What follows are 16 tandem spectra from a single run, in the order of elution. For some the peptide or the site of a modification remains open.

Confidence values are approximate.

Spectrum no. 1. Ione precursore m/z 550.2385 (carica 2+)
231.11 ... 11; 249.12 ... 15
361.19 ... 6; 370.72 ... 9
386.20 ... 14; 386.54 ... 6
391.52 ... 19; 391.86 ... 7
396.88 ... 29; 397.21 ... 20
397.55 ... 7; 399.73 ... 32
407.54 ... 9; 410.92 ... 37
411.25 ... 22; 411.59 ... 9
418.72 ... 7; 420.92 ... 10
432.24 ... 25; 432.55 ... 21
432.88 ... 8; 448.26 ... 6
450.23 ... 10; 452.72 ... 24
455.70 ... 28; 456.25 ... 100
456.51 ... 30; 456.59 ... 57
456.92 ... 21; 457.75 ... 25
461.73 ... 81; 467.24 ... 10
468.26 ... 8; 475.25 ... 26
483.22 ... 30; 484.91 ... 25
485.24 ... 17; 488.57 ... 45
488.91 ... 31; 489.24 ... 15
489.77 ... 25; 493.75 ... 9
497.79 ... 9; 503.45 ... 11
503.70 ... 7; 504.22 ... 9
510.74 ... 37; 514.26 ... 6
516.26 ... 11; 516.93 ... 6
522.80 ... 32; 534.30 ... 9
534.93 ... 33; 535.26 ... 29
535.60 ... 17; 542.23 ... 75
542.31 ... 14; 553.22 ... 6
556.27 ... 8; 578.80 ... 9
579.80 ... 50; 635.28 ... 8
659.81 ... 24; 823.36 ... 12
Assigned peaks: no assignments
Matches: no confident match

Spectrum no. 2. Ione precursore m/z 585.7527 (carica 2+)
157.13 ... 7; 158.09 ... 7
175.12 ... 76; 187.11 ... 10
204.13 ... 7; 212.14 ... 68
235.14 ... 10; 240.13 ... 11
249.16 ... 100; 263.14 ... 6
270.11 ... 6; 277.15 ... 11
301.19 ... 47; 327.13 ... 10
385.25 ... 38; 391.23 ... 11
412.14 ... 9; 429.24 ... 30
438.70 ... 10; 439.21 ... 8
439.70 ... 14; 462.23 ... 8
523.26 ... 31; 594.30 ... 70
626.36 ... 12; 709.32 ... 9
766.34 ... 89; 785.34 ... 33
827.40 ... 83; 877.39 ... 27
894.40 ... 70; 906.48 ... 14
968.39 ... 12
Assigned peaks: no assignments
Matches: unknown

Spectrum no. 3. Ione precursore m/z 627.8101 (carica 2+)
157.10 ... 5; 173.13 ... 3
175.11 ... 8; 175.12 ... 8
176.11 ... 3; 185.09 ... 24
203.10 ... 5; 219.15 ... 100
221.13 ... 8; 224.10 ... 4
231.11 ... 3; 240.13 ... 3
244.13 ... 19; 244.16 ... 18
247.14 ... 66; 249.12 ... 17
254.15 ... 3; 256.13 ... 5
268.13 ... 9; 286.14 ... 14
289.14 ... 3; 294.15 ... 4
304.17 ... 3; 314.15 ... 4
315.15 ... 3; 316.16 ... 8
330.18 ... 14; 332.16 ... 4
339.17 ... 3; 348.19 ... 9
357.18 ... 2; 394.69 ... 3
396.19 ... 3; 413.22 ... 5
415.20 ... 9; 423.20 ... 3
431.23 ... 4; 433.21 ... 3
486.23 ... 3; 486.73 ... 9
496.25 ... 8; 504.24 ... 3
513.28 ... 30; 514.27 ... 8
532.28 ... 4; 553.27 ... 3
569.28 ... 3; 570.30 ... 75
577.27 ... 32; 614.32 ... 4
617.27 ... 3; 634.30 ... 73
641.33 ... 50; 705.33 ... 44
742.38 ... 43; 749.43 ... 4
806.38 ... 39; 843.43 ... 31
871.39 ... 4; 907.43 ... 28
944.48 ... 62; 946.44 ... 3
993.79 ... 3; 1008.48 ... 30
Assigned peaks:
* 175.12 = y1 +R
* 423.20 = y3 +TM[Oxidation]
* 577.27 = y5 +PG
* 634.30 = y6 +G
* 705.33 = y7 +A
* 806.38 = y8 +T
* 907.43 = y9 +T
* 1008.48 = y10 +T
* 247.14 = b2 +VF
* 348.19 = b3 +T
* 513.28 = y5-CH4SO
* 570.30 = y6-CH4SO
* 617.27 = y6-NH3
* 641.33 = y7-CH4SO
* 742.38 = y8-CH4SO
* 394.69 = y8-H2O^2
* 843.43 = y9-CH4SO
* 944.48 = y10-CH4SO
* 330.18 = b3-H2O
* 431.23 = b4-H2O
* 532.28 = b5-H2O
* 219.15 = a2
* 175.11 = int. TT-CO
* 185.09 = int. TT-H2O
* 203.10 = int. TT
* 221.13 = int. FT-CO
* 231.11 = int. FT-H2O
* 249.12 = int. FT
* 256.13 = int. PGT
Matches:
#1 VFTTTAGPGTM[Oxidation]R, probability 0.99
PTMs: oxidation on M11
Residues whose order the peaks leave open: V1-F2, P8-G9, T10-M11

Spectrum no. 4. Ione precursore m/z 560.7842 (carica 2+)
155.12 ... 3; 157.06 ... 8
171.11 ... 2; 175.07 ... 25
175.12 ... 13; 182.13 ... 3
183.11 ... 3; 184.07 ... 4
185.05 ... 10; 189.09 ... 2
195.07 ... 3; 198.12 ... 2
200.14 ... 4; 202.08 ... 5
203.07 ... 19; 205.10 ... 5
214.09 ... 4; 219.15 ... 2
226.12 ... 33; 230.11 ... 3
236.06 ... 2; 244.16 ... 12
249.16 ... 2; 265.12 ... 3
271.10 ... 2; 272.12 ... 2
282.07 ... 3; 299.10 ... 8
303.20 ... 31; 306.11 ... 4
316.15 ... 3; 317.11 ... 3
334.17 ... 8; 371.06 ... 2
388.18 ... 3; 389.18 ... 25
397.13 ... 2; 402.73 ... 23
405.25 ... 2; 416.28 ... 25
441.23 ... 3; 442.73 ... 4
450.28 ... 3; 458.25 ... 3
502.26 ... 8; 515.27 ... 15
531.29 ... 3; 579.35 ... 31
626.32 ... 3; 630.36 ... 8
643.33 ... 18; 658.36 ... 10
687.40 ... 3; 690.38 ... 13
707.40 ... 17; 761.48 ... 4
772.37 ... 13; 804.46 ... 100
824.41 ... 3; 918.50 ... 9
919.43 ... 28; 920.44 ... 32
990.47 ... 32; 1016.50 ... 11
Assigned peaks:
* 303.20 = y3 +GVK
* 416.28 = y4 +L
* 579.35 = y5 +Y
* 707.40 = y6 +Q
* 804.46 = y7 +P
* 402.73 = y7^2
* 918.50 = y8 +N
* 203.07 = b2 +DS
* 317.11 = b3 +N
* 690.38 = y6-NH3
* 185.05 = b2-H2O
* 299.10 = b3-H2O
* 397.13 = b4-NH3
* 175.07 = a2
* 171.11 = int. LG
* 184.07 = int. SN-H2O
* 198.12 = int. PQ-CO
* 202.08 = int. SN
* 226.12 = int. PQ
* 334.17 = int. YLG
* 389.18 = int. PQY
* 502.26 = int. PQYL
* 658.36 = int. PQYLGV
Matches:
#1 DSNPQYLGVK, probability 0.99
PTMs: none
Residues whose order the peaks leave open: D1-S2, G8-K10

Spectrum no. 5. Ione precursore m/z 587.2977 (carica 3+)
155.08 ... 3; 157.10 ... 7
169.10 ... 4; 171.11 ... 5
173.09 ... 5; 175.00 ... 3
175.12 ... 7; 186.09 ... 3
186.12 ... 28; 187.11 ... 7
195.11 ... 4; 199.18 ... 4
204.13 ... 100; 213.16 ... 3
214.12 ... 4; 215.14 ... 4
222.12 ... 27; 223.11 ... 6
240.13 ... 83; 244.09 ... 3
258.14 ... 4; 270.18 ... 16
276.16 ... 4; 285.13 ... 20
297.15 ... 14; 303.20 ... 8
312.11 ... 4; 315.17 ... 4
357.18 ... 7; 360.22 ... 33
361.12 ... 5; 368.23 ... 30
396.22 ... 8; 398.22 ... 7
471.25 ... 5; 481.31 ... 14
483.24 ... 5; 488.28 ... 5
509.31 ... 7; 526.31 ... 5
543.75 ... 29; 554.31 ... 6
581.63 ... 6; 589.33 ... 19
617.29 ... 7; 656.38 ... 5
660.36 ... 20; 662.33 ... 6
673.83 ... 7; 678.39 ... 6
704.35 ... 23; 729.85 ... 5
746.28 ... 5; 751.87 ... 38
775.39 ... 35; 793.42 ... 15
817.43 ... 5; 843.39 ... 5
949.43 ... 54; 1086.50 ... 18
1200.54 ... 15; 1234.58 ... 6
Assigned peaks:
* 204.13 = y2 +GK
* 303.20 = y3 +V
* 360.22 = y4 +G
* 488.28 = y5 +Q
* 589.33 = y6 +T
* 660.36 = y7 +A
* 775.39 = y8 +D
* 751.87 = y14^2
* 258.14 = b2 +EK
* 315.17 = b3 +G
* 186.12 = y2-H2O
* 187.11 = y2-NH3
* 471.25 = y5-NH3
* 240.13 = b2-H2O
* 297.15 = b3-H2O
* 581.63 = prec-NH3^3
* 155.08 = int. AT-H2O
* 157.10 = int. GV
* 171.11 = int. GI
* 173.09 = int. AT
* 186.09 = int. QG
* 214.12 = int. GVG
* 285.13 = int. FH
* 398.22 = int. LFH
Matches:
#1 EKGILFHC[Carbamidomethyl]DATQGVGK, probability 0.98
PTMs: carbamidomethylation on C8
Residues whose order the peaks leave open: E1-K2, I4-C8, G15-K16

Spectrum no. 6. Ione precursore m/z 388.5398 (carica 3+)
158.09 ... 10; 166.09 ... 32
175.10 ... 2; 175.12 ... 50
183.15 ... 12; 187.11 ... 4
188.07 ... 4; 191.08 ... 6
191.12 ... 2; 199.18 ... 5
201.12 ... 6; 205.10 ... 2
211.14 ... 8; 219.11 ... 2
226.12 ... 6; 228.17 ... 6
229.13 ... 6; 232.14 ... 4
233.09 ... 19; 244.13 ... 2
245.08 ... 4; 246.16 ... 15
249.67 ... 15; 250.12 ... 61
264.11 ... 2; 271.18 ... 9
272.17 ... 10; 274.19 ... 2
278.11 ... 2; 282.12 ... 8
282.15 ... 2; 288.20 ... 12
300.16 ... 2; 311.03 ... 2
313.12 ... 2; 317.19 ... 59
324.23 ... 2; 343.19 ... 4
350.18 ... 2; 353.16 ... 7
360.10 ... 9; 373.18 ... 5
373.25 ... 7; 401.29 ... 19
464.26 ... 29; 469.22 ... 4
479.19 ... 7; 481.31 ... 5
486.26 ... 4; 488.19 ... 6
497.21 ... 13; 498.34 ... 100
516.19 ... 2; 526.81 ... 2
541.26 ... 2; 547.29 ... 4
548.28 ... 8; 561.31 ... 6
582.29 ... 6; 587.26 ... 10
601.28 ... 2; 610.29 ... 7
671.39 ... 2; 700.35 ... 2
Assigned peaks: no assignments
Matches: none found

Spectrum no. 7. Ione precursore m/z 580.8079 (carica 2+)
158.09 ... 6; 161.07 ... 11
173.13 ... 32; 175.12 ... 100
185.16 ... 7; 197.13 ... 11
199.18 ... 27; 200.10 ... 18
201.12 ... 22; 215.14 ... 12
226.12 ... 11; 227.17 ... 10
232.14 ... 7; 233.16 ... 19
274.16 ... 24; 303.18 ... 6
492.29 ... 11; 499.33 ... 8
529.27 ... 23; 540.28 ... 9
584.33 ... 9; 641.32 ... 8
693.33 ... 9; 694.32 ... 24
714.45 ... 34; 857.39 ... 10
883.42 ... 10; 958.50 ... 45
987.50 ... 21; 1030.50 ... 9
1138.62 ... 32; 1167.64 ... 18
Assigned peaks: no assignments
Matches: not identified

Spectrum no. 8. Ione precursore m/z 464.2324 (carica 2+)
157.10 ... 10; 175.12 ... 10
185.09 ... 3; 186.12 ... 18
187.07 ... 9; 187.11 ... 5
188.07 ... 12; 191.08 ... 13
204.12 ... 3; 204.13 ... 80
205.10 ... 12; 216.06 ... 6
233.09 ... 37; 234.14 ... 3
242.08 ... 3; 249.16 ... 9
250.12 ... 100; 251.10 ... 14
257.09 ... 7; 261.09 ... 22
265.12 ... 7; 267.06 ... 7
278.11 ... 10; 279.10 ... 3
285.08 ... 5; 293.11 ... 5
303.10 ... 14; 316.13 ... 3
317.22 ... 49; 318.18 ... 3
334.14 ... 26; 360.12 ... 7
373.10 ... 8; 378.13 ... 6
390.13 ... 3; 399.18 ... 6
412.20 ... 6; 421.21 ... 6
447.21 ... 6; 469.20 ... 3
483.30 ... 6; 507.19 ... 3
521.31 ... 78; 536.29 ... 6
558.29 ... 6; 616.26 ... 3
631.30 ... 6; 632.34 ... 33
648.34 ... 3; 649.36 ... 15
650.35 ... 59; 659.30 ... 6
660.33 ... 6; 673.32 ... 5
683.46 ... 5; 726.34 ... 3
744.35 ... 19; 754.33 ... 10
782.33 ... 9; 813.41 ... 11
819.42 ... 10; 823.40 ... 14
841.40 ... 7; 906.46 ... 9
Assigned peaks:
* 204.13 = y2 +GK
* 317.22 = y3 +L
* 521.31 = y5 +GF
* 650.35 = y6 +E
* 813.41 = y7 +Y
* 278.11 = b2 +NY
* 186.12 = y2-H2O
* 187.11 = y2-NH3
* 632.34 = y6-H2O
* 261.09 = b2-NH3
* 390.13 = b3-NH3
* 250.12 = a2
* 187.07 = int. EG
* 205.10 = int. GF
* 265.12 = int. YE-CO
* 293.11 = int. YE
* 316.13 = int. EGF-H2O
* 318.18 = int. GFL
* 334.14 = int. EGF
Matches:
#1 NYEGFLGK, probability 0.85
PTMs: none
Residues whose order the peaks leave open: G4-F5, G7-K8

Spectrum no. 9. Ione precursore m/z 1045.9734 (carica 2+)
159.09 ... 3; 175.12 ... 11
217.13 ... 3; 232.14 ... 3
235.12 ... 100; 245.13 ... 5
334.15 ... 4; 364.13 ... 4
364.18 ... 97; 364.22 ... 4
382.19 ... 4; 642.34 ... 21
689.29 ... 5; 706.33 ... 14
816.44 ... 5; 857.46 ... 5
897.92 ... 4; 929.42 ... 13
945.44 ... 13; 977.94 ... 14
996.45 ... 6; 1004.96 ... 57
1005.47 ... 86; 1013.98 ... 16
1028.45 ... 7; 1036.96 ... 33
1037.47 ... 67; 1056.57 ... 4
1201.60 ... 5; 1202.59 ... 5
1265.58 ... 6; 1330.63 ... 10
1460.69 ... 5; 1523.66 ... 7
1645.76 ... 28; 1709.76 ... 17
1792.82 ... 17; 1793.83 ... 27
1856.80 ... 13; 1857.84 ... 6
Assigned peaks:
* 175.12 = y1 +R
* 706.33 = y5
* 1265.58 = y10
* 1523.66 = y12 +EE
* 1709.76 = y13 +W
* 1856.80 = y14 +F
* 235.12 = b2 +HP
* 382.19 = b3 +F
* 642.34 = y5-CH4SO
* 857.46 = y7-CH4SO
* 1330.63 = y11-CH4SO
* 1645.76 = y13-CH4SO
* 1792.82 = y14-CH4SO
* 364.18 = b3-H2O
* 1013.98 = prec-CH4SO^2
* 1036.96 = prec-H2O^2
* 1037.47 = prec-NH3^2
* 217.13 = int. PF-CO
* 245.13 = int. PF
* 334.15 = int. FW
* 689.29 = int. PFWEE
* 159.09 = Imm-W
* 1793.83 = y14-CH4SO+i
Matches:
#1 HPFWEETNESKPM[Oxidation]WTR, probability 0.90
PTMs: oxidation on M13
Residues whose order the peaks leave open: H1-P2, T7-K11, P12-T15

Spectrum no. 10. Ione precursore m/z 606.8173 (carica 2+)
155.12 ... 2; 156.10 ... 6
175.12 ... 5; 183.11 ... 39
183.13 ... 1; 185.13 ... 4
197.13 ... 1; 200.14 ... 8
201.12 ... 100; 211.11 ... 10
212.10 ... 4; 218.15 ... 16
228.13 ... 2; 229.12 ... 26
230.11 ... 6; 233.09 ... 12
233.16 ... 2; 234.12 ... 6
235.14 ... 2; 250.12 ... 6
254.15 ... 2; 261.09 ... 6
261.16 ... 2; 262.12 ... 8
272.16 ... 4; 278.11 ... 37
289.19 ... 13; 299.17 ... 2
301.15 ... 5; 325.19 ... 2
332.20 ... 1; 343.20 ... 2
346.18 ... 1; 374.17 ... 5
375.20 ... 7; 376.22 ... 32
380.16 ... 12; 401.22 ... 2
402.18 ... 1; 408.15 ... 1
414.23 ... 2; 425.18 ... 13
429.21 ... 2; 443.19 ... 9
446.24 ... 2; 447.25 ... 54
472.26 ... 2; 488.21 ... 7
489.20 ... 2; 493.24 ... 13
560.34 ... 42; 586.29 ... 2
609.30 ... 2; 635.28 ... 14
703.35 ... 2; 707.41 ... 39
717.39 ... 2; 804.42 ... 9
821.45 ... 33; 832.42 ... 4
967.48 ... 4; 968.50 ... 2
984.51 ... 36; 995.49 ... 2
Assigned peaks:
* 218.15 = y2 +AK
* 289.19 = y3 +A
* 376.22 = y4 +S
* 447.25 = y5 +A
* 560.34 = y6 +L
* 707.41 = y7 +F
* 821.45 = y8 +N
* 984.51 = y9 +Y
* 229.12 = b2 +EV
* 995.49 = b9
* 200.14 = y2-H2O
* 272.16 = y3-NH3
* 804.42 = y8-NH3
* 967.48 = y9-NH3
* 211.11 = b2-H2O
* 374.17 = b3-H2O
* 488.21 = b4-H2O
* 635.28 = b5-H2O
* 201.12 = a2
* 185.13 = int. LA
* 212.10 = int. ASA-H2O
* 230.11 = int. ASA
* 233.16 = int. FL-CO
* 234.12 = int. NF-CO
* 250.12 = int. YN-CO
* 261.16 = int. FL
* 262.12 = int. NF
* 278.11 = int. YN
* 301.15 = int. ASAA
* 332.20 = int. FLA
* 343.20 = int. LASA
* 375.20 = int. NFL
* 425.18 = int. YNF
* 446.24 = int. NFLA
Matches:
#1 EVYNFLASAAK, probability 0.99
PTMs: none
Residues whose order the peaks leave open: E1-V2, A10-K11

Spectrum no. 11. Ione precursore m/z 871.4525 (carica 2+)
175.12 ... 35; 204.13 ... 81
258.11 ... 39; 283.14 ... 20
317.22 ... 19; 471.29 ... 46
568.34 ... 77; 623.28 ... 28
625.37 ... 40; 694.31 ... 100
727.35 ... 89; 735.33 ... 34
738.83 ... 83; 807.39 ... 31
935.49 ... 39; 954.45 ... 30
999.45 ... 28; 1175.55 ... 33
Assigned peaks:
* 204.13 = y2 +GK
* 317.22 = y3 +L
* 471.29 = y5 +PG
* 568.34 = y6 +P
* 625.37 = y7 +G
* 935.49 = y9 +FY
* 258.11 = b3 +GEA
* 623.28 = b6 +LDH
* 694.31 = b7 +A
* 807.39 = b8 +I
* 954.45 = b9 +F
Matches:
#1 GEALDHAIFYGPPGLGK, probability 0.99
PTMs: none
Residues whose order the peaks leave open: G1-A3, L4-H6, P13-G14, G16-K17

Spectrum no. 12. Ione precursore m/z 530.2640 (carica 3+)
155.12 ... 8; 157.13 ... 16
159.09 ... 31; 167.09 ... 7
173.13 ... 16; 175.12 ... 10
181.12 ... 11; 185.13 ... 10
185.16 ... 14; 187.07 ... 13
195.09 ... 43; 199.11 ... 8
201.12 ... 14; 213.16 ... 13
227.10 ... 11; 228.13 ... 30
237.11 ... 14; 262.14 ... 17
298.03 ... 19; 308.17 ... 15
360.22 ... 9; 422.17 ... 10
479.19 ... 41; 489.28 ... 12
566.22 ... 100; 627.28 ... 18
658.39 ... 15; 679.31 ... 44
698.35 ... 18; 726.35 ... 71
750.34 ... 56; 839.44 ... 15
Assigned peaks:
* 262.14 = y2 +DK
* 422.17 = y3 +C[Carbamidomethyl]
* 479.19 = y4 +G
* 566.22 = y5 +S
* 679.31 = y6 +L
* 750.34 = y7 +A
* 195.09 = b2 +GH
* 308.17 = b3 +L
* 839.44 = b8
* 167.09 = a2
* 157.13 = int. AL-CO
* 173.13 = int. LS-CO
* 185.13 = int. AL
* 187.07 = int. DA
* 201.12 = int. LS
Matches:
#1 GHLFDAVVALSGC[Carbamidomethyl]DK, probability 0.99
PTMs: carbamidomethylation on C13
Residues whose order the peaks leave open: G1-H2, F4-V8, D14-K15

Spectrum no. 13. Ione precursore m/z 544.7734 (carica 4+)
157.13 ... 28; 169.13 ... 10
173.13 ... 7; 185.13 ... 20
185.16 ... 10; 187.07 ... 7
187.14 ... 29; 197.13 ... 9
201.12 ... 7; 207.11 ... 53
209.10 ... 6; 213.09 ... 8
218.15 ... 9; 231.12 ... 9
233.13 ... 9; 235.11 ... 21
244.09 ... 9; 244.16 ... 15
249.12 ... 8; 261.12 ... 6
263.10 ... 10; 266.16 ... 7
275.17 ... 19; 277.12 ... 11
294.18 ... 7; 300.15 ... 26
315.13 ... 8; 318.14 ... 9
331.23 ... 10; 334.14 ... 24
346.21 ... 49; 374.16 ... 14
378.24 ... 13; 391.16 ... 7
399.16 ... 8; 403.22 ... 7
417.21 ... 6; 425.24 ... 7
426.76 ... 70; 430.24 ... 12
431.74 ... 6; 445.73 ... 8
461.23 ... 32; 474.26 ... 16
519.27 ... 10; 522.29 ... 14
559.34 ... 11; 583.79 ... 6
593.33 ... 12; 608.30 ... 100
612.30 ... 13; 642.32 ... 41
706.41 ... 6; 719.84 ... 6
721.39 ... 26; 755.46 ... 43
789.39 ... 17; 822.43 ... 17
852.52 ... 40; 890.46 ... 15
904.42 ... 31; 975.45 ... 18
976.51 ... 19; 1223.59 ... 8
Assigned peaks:
* 218.15 = y2 +AK
* 275.17 = y3 +G
* 346.21 = y4 +A
* 461.23 = y5 +D
* 231.12 = y5^2
* 608.30 = y6 +F
* 721.39 = y7 +I
* 822.43 = y8 +T
* 266.16 = b2 +KH
* 403.22 = b3 +H
* 474.26 = b4 +A
* 890.46 = b8
* 445.73 = b8^2
* 519.27 = b9^2 +F
* 583.79 = b10^2 +E
* 1223.59 = b11 +G
* 612.30 = b11^2
* 201.12 = y2-NH3
* 244.09 = int. DAG
* 315.13 = int. DAGA
* 318.14 = int. PYG
* 334.14 = int. FEG
* 391.16 = int. FDAG
* 417.21 = int. PYGV
Matches:
#1 KHHAPYGVFEGMTIFDAGAK, probability 0.99
PTMs: none
Residues whose order the peaks leave open: K1-H2, P5-V8, A19-K20

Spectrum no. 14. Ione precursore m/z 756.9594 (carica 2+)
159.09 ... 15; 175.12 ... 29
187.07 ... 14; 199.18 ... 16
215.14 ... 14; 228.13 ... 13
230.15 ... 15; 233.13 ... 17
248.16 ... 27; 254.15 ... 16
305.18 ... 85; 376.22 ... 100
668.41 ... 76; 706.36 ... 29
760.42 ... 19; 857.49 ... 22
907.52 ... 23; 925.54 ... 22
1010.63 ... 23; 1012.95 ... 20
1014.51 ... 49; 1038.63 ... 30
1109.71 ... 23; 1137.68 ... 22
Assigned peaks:
* 248.16 = y2 +TK
* 305.18 = y3 +G
* 376.22 = y4 +A
* 668.41 = b6
* 925.54 = b9 +LGS
* 1038.63 = b10 +L
* 1137.68 = b11 +V
* 230.15 = y2-H2O
* 907.52 = b9-H2O
* 1010.63 = a10
* 228.13 = int. VAG
Matches:
#1 RVIALDLGSLVAGTK, probability 0.90
PTMs: none
Residues whose order the peaks leave open: R1-D6, L7-S9, T14-K15

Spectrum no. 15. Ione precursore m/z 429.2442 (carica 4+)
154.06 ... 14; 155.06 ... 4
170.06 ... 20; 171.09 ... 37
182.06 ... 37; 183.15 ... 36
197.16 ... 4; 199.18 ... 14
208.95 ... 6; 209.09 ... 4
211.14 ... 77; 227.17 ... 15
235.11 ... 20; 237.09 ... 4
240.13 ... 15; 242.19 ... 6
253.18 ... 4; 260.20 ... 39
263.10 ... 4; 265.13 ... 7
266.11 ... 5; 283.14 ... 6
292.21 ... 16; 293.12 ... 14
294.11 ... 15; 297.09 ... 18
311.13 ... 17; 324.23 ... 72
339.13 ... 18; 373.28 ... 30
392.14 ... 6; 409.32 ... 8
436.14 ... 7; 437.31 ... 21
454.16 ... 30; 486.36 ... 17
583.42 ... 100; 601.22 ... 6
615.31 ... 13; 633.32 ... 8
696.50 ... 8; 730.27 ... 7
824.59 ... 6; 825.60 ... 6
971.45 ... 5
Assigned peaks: no assignments
Matches: no reliable match

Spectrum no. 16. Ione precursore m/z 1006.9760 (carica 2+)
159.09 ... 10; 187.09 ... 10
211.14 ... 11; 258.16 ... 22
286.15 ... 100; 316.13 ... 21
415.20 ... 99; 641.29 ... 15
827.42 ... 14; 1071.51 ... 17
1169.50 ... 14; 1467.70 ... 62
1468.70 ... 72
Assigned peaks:
* 827.42 = y6
* 1071.51 = y8 +DE
* 1467.70 = y11 +PLW
* 286.15 = b2 +VW
* 415.20 = b3 +E
* 258.16 = a2
* 211.14 = int. PL
* 316.13 = int. WE
* 641.29 = int. PLWDE
* 159.09 = Imm-W
* 1468.70 = y11+i
Matches:
#1 VWEMPLWDEYFEQLK, probability 0.90
PTMs: none
Residues whose order the peaks leave open: V1-W2, P5-W7, D8-E9, Y10-K15

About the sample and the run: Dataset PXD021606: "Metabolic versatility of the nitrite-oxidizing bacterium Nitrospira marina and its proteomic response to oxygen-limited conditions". The sample was prepared from Nitrospira marina Nb-295. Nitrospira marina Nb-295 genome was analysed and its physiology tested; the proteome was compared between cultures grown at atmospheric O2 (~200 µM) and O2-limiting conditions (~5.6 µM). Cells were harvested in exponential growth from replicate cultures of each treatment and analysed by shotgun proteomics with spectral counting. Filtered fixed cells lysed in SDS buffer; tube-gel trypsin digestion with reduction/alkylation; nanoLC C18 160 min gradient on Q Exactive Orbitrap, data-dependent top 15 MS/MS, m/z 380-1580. Digest: trypsin. The spectra were recorded on Q Exactive.